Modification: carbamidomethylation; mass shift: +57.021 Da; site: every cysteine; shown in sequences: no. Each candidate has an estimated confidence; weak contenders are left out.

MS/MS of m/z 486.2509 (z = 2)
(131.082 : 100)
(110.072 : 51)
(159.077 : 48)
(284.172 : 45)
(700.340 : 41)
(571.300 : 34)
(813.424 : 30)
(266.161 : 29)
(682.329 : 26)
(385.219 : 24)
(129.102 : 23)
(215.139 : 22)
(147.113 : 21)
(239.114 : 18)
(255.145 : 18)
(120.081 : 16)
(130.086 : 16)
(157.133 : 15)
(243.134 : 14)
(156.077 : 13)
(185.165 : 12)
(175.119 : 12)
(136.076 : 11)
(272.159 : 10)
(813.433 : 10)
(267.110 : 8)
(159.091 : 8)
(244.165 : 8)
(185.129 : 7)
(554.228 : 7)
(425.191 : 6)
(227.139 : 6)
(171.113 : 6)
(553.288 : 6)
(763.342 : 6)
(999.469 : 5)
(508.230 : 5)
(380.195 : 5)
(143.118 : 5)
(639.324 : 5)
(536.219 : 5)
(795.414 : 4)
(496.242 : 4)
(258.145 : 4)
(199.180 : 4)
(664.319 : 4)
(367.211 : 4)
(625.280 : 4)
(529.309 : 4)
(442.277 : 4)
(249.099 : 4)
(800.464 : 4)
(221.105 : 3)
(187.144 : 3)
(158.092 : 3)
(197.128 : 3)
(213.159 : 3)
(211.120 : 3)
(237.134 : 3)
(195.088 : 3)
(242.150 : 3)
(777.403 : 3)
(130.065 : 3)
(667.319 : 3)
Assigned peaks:
| m/z | ion |
|---|---|
| 131.082 | a2 |
| 110.072 | imm. H |
| 159.077 | b2 |
| 284.172 | y2 |
| 700.340 | y5 |
| 571.300 | y4 |
| 813.424 | y6 |
| 266.161 | y2-H2O |
| 682.329 | y5-H2O |
| 385.219 | y3 |
| 129.102 | y1-H2O |
| 215.139 | internal-LE-CO |
| 147.113 | y1 |
| 239.114 | internal-TH |
| 130.086 | y1-NH3 |
| 157.133 | internal-AL-CO |
| 243.134 | internal-LE |
| 272.159 | b3 |
| 159.091 | imm. W |
| 244.165 | a3 |
| 185.129 | internal-AL |
| 425.191 | internal-WTH |
| 553.288 | y4-H2O |
| 795.414 | y6-H2O |
| 367.211 | y3-H2O |
| 221.105 | internal-TH-H2O |
| 211.120 | internal-TH-CO |
Suggested sequence: SALEWTHK
P(correct): 0.99
Precursor mass error: +0.0 ppm | Cleavages seen: 6 of 7 | Protein's organism: Spodoptera frugiperda | Measured neutral mass: 970.487 Da | Residues the ladder does not order: S1-A2

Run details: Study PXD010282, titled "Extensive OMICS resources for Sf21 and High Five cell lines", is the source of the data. Organisms in this study: Spodoptera frugiperda and Trichoplusia ni. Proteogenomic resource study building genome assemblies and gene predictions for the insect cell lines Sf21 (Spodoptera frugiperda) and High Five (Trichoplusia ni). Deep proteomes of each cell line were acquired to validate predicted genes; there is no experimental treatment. Recorded for this sample: strain: Sf21; material: cells; extract: tryptic peptides, high pH reversed-phase prefractionated; method: MaxQuant Andromeda peak list, HCD FTMS. Enzyme used for proteolysis: trypsin. Fragment m/z values are singly charged equivalents where a charge could be assigned, and as recorded otherwise.